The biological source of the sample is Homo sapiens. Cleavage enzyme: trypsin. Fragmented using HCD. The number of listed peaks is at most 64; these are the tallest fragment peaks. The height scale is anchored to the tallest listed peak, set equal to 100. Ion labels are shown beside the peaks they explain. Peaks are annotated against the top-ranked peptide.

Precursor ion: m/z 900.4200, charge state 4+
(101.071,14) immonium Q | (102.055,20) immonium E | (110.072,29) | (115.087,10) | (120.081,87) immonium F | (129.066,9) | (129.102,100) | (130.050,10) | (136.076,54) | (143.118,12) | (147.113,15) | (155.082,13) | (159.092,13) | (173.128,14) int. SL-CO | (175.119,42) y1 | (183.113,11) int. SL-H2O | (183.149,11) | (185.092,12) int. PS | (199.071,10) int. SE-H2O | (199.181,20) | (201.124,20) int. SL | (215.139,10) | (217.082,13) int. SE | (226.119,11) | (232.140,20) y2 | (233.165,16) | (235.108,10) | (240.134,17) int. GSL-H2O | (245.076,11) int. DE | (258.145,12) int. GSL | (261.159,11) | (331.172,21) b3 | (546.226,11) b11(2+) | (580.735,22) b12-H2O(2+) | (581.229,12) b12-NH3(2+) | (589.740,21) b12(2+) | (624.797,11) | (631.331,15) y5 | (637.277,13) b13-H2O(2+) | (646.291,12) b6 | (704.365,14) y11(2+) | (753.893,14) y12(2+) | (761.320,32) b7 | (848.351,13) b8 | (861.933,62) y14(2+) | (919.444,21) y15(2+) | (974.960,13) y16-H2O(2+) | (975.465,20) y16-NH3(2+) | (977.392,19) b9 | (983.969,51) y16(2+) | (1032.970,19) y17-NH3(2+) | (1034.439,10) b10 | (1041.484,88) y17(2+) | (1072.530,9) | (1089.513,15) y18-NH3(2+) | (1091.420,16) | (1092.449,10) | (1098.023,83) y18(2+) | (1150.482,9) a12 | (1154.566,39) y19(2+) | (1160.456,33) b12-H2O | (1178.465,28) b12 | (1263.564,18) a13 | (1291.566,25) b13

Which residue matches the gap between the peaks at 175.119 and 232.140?
The interval measures 57.021 and matches glycine (G), residue mass 57.021.

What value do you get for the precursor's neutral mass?
Evaluating 4 × (m/z − 1.00728) gives 3597.651 Da.

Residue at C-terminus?
Arginine, written R.

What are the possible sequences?
SSRPSMDSEGGSLLLDEDSEVFKMLQENREGR, 90%

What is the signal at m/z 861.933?
The identity of the m/z 861.933 peak is y14(2+): the last 14 residues (SEVFKMLQENREGR), charge 2+.